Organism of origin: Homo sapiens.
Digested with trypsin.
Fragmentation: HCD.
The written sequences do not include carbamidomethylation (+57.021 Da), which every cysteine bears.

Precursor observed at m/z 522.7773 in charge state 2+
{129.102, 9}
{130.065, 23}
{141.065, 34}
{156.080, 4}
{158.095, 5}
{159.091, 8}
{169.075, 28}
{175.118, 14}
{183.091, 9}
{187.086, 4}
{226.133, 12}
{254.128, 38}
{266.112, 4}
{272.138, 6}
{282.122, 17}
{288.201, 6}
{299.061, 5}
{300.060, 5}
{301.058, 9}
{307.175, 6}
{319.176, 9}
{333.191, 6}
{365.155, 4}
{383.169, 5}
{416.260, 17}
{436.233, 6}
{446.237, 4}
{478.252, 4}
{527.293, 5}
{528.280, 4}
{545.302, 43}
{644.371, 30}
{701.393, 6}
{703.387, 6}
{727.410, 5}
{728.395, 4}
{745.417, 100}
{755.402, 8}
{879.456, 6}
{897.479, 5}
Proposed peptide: (+42.01)-AWTVEQLR [99%]
Theoretical neutral mass: 1043.5400 Da
Precursor error: +0.1 ppm
Backbone bonds with an ion: 6 of 7
Source protein: Peptidyl-prolyl cis-trans isomerase FKBP3 (FKBP3, Q00688)
Residues: 9-16
Organism: Homo sapiens
Stretches of unproven order: A1-W2
Matched peaks: imm W at 159.091, y(1) at 175.118, a(2) at 272.138, b(2)-H2O at 282.122, y(2) at 288.201, b(3)-H2O at 383.169, y(3) at 416.260, y(4)-H2O at 527.293, y(4)-NH3 at 528.280, y(4) at 545.302, y(5) at 644.371, y(6)-H2O at 727.410, y(6)-NH3 at 728.395, y(6) at 745.417